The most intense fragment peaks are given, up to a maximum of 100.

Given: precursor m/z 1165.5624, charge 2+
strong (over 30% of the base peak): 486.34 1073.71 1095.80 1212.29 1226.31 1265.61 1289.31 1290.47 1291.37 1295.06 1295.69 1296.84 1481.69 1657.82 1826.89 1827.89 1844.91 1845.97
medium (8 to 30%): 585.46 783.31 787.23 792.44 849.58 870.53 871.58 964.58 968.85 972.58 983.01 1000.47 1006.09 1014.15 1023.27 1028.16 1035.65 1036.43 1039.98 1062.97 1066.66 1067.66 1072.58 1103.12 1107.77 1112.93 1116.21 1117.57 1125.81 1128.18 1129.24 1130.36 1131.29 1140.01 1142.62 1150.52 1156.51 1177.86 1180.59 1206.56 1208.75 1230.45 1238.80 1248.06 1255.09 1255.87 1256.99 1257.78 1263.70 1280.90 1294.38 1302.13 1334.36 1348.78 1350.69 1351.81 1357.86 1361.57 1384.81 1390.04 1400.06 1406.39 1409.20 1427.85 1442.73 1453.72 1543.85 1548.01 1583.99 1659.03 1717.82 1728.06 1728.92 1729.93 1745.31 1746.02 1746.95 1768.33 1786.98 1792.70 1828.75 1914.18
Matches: {"VGFLQQNTFDDTDTYVPLEK": "99%"}
Mods: none; Molecular formula: C105H156N24O36; Share of listed intensity explained: 35%; Backbone bonds with an ion: 12 of 19; Protein match: V-type ATP synthase alpha chain (atpA, A0AAC9QWM9); Location: 504-523; Taxon: Eubacterium limosum
Fragment annotation:
  486.34 y4
  585.46 y5
  849.58 y7
  870.53 b8-H2O
  964.58 y8
  1014.15 y17(2+)
  1035.65 b9
  1116.21 y19(2+)
  1150.52 b10
  1156.51 parent-H2O(2+)
  1180.59 y10
  1265.61 b11
  1295.69 y11
  1296.84 y11 iso1
  1442.73 y12
  1453.72 a13
  1481.69 b13
  1543.85 y13
  1657.82 y14
  1717.82 a15
  1826.89 b16-H2O
  1827.89 b16-NH3
  1828.75 b16-NH3 iso1
  1844.91 b16
  1845.97 b16 iso1

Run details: Source organism: Eubacterium limosum. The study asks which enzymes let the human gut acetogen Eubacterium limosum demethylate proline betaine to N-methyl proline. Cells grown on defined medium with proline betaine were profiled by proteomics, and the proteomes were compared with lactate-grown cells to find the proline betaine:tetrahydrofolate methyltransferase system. The sample: strain: ATCC 8486; material: cells; medium: defined medium with 50 mM proline betaine; treatment: growth substrate proline betaine. The protease used was trypsin. Tandem mass spectra were obtained on Orbitrap Fusion. Fragment tolerance: 0.5 m/z.